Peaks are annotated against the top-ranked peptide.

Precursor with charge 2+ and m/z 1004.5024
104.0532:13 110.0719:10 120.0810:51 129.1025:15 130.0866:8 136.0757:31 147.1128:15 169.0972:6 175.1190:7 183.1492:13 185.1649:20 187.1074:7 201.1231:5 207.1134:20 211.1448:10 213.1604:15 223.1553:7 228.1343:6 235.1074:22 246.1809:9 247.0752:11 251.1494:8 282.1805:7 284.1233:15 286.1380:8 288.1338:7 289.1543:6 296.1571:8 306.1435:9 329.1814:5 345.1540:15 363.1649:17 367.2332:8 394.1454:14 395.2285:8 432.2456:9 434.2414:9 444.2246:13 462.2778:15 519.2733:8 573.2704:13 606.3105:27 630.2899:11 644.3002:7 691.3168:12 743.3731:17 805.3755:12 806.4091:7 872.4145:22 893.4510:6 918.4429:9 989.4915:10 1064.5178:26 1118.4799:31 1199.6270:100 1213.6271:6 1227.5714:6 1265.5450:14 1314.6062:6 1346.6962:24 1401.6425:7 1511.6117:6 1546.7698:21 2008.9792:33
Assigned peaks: no ion series assigned
Hits: no reliable match
Neutral mass: 2006.990 Da

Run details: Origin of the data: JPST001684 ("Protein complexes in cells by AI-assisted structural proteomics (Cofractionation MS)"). Taxon: Bacillus subtilis subsp. subtilis str. 168. Conditions of this sample: strain: 168. The peptides result from digestion with trypsin. Spectra from Q Exactive.